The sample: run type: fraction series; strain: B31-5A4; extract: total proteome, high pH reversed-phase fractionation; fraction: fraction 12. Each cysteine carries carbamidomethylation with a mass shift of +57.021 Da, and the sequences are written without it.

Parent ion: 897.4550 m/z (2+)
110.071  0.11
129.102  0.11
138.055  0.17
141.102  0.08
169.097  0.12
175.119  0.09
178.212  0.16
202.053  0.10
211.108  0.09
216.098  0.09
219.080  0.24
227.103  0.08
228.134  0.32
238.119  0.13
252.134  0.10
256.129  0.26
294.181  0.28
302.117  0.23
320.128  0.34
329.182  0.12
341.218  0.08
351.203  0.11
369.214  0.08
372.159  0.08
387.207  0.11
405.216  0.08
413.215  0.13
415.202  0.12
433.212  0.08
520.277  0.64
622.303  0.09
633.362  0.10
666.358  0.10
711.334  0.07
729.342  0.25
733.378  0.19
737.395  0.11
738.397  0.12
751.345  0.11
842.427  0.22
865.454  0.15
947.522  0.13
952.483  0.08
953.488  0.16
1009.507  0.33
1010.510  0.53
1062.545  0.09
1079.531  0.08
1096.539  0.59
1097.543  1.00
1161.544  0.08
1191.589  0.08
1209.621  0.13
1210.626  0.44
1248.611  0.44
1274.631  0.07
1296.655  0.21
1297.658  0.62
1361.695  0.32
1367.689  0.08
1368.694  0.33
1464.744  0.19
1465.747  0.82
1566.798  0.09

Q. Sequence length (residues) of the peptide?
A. 16 residues in total.

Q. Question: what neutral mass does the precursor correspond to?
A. 1792.895 Da = 2 × (m/z − 1.00728).

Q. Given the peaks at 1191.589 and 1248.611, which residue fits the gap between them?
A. Spacing 57.022 -> glycine (G), residue mass 57.021.

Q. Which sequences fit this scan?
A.
1. AM[+15.9949]TILGEDGKEIPEFK, probability 99%

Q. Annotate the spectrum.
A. 294.181 -> y2, 520.277 -> y4, 633.362 -> y5, 947.522 -> y8, 1062.545 -> y9, 1191.589 -> y10, 1248.611 -> y11, 1361.695 -> y12, 219.080 -> b2, 320.128 -> b3, 433.212 -> b4, 1161.544 -> b11, 1274.631 -> b12, 129.102 -> y1-H2O, 405.216 -> y3-H2O, 256.129 -> b3-CH4SO, 302.117 -> b3-H2O, 369.214 -> b4-CH4SO, 415.202 -> b4-H2O, 1097.543 -> b11-CH4SO, 1210.626 -> b12-CH4SO, 865.454 -> precursor-CH4SO++

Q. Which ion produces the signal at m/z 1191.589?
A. The peak at m/z 1191.589 comes from y10, that is, the last 10 residues (EDGKEIPEFK), charge 1+.

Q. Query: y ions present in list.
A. y2, y4, y5, y8, y9, y10, y11 and y12.

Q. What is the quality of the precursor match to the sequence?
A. The m/z calculates to 897.4531, so the error is +2.1 ppm.

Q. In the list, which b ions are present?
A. b2, b3, b4, b11 and b12.